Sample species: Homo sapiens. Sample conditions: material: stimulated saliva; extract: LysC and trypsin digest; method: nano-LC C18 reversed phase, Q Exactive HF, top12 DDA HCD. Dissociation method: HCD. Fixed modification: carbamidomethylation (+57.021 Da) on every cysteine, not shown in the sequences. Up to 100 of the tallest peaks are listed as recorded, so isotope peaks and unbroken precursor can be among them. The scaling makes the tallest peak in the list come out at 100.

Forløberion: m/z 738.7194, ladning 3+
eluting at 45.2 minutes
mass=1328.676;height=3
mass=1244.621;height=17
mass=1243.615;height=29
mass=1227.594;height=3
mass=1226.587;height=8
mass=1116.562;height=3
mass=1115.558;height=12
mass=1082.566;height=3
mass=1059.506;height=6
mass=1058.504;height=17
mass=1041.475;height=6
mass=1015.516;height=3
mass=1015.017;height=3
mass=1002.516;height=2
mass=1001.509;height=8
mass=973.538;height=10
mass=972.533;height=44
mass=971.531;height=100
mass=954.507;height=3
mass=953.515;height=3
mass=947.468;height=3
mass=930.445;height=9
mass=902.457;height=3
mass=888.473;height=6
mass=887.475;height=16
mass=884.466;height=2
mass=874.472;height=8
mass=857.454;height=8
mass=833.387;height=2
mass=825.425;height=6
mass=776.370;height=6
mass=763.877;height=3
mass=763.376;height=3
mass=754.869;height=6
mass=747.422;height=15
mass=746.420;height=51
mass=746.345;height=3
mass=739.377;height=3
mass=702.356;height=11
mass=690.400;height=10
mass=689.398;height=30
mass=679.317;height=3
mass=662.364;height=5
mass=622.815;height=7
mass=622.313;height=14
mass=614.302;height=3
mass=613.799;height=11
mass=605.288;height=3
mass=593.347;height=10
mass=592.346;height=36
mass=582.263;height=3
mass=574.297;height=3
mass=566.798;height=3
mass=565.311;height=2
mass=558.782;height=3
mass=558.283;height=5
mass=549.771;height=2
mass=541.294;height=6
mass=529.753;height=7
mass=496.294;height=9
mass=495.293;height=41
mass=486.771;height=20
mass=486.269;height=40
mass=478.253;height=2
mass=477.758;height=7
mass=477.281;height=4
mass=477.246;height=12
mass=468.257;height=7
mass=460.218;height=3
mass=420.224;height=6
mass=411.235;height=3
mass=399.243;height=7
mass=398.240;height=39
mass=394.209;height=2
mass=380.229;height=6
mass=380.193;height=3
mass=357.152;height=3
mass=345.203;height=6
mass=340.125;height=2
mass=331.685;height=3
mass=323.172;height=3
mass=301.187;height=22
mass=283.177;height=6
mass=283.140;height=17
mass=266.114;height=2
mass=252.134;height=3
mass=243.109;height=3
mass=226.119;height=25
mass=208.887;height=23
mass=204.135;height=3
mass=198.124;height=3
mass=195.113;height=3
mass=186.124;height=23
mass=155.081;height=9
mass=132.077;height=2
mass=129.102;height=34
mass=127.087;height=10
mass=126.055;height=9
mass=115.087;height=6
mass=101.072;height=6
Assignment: GKPQGPPPQGGNQPQGPPPPPGK (high, 99%)
Mods: none; Formula: C98H152N30O29; Explained intensity: 86%; Backbone bonds with an ion: 18 of 22; Order not fixed by the main ion series: G1-K2, P8-Q9, G22-K23
Identified fragments: 971.531 (y10), 746.420 (y8), 972.533 (y10 13C), 495.293 (y5), 486.269 (y10²⁺), 398.240 (y4), 592.346 (y6), 129.102 (y1-H2O), 689.398 (y7), 1243.615 (b13), 226.119 (b5-NH3²⁺), 186.124 (b2), 301.187 (y3), 486.771 (y10²⁺ 13C), 283.140 (PQG internal), 1244.621 (b13 13C), 887.475 (b9), 747.422 (y8 13C), 622.313 (b13²⁺), 477.246 (PQGPP internal), 1115.558 (b12), 613.799 (b13-NH3²⁺), 973.538 (y10 13C2), 593.347 (y6 13C), 690.400 (y7 13C), 127.087 (GP-CO internal), 496.294 (y5 13C), 155.081 (GP internal), 857.454 (y9-NH3), 1001.509 (b11), 874.472 (y9), 1226.587 (b13-NH3), 399.243 (y4 13C), 477.758 (y10-NH3²⁺), 622.815 (b13²⁺ 13C), 468.257 (b5), 345.203 (y7²⁺), 283.177 (b3), 888.473 (b9 13C), 380.229 (y4-H2O), 825.425 (y17²⁺), 420.224 (PPPQ internal), 101.072 (Imm-Q), 754.869 (b16-NH3²⁺), 662.364 (b7), 558.283 (b12²⁺), 380.193 (PQGP internal), 243.109 (NQ internal), 204.135 (y2), 614.302 (b13-NH3²⁺ 13C), 558.782 (b12²⁺ 13C), 323.172 (b7-NH3²⁺), 1082.566 (y11-NH3), 1015.017 (y21²⁺), 1015.516 (y21²⁺ 13C), 763.376 (b16²⁺), 902.457 (y19²⁺), 574.297 (PQGPPP internal), 357.152 (QGGN internal), 1227.594 (b13-NH3 13C), 582.263 (PQGGNQ internal), 331.685 (b7²⁺), 763.877 (b16²⁺ 13C), 195.113 (PP internal), 411.235 (b4), 1116.562 (b12 13C), 252.134 (GPP internal), 478.253 (PQGPP internal 13C), 565.311 (b6), 1002.516 (b11 13C), 394.209 (b4-NH3), 549.771 (b12-NH3²⁺)